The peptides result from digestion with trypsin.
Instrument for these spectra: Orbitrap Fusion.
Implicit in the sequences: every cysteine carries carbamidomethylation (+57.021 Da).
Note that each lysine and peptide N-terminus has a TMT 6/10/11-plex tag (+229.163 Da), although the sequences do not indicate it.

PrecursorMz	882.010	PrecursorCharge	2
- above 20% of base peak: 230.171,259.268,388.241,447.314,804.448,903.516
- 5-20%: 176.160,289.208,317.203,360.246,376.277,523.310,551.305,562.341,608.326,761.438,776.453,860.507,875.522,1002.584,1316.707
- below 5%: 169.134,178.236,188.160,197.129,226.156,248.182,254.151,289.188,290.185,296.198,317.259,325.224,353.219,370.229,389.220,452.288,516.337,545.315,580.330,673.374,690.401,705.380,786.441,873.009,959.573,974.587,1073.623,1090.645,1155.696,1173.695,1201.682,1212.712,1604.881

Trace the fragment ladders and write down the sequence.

Neutral precursor mass: 1762.005 Da, from m/z 882.010 at charge 2+.

Starting from water plus a proton (19.018), the y series reads from the C-terminus:
y1 376.277: +357.259 = K(+229.16)
y2 447.314: +71.037 = A
y3 562.341: +115.027 = maybe D
y4 690.401: +128.060 = Q
y5 761.438: +71.037 = A
y6 860.507: +99.069 = V
y7 959.573: +99.066 = V
y9 1155.696: +196.123 = a gap, perhaps P + V
y10 1212.712: +57.016 = G
How far from the last y ion to MH+? 550.30 = a stretch that the mass alone does not identify

Reading the b ions from the N-terminus, with a proton (1.007) as the start:
b1 317.203: +316.196 = S with the terminal +229.16
b2 388.241: +71.038 = A
b3 551.305: +163.064 = Y
b4 608.326: +57.021 = G
b5 705.380: +97.054 = P
b6 804.448: +99.068 = V
b7 903.516: +99.068 = V
b8 1002.584: +99.068 = V
b9 1073.623: +71.039 = A
b10 1201.682: +128.059 = Q
b11 1316.707: +115.025 = maybe D
Subtract the last b ion from the whole peptide (MH+, less water): 428.30 = a gap, perhaps A + K(+229.16)

Combined: SAYGPVVVAQ[115.025 Da]AK. These steps give only the mass of each gap.

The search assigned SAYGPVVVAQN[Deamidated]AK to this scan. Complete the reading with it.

N[Deamidated] weighs 115.027, for the gap of 115.025.
Peptide mass: 1762.003 Da (calculated).

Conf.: 0.99
Explained peaks:
m/z 169.134: int(PV-CO)
m/z 197.129: int(PV)
m/z 230.171: whole tag
m/z 254.151: int(GPV)
m/z 289.208: a1
m/z 296.198: int(PVV)
m/z 317.203: b1
m/z 353.219: int(GPVV)
m/z 360.246: a2
m/z 370.229: b2-H2O
m/z 376.277: y1
m/z 388.241: b2
m/z 447.314: y2
m/z 523.310: a3
m/z 545.315: y3-NH3
m/z 551.305: b3
m/z 562.341: y3
m/z 580.330: a4
m/z 608.326: b4
m/z 673.374: y4-NH3
m/z 690.401: y4
m/z 705.380: b5
m/z 761.438: y5
m/z 776.453: a6
m/z 786.441: b6-H2O
m/z 804.448: b6
m/z 860.507: y6
m/z 873.009: p-H2O^2
m/z 875.522: a7
m/z 903.516: b7
m/z 959.573: y7
m/z 974.587: a8
m/z 1002.584: b8
m/z 1073.623: b9
m/z 1155.696: y9
m/z 1173.695: a10
m/z 1201.682: b10
m/z 1212.712: y10
m/z 1316.707: b11